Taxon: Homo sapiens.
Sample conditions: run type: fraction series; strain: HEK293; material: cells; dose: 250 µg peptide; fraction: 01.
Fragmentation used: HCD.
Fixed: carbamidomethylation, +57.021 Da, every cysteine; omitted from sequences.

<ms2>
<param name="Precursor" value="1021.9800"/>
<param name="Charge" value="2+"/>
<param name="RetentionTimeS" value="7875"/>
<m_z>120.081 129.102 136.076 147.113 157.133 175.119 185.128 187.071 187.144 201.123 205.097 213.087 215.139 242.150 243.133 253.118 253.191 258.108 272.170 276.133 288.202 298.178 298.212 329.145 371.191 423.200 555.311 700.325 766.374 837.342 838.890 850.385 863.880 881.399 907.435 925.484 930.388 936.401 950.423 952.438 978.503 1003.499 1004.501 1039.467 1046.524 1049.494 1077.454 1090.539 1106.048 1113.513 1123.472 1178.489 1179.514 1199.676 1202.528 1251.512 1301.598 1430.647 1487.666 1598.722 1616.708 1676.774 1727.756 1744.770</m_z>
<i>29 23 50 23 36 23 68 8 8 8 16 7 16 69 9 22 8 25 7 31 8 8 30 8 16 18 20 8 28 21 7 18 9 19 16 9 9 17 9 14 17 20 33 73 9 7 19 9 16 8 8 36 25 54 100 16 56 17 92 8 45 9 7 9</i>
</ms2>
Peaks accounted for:
* 1202.53 = y10
* 1487.67 = y13
* 1039.47 = y9
* 242.15 = LQ internal
* 185.13 = b2
* 1301.60 = y11
* 136.08 = Y immonium
* 1616.71 = y14
* 157.13 = a2
* 1004.50 = b9 isotope
* 298.21 = b3
* 766.37 = y6
* 258.11 = QE internal
* 253.12 = y2
* 1003.50 = b9
* 555.31 = b5
* 881.40 = y7
* 1430.65 = y12
* 371.19 = LQE internal
* 952.44 = y8
* 863.88 = y15-H2O++
* 1744.77 = y15
* 1090.54 = b10
* 1676.77 = b15
* 187.07 = EG internal
* 838.89 = b15++
Peptide: ALLQEGEVYSADREDLYA isolated at M+1
Chance of being right: 90%
Mods: none
Molecular formula: C89H136N22O33
Source protein: Pre-mRNA-processing-splicing factor 8 (PRPF8, Q6P2Q9)
Location: 2318-2335
Residues whose order the peaks leave open: A1-L2, R13-D15, Y17-A18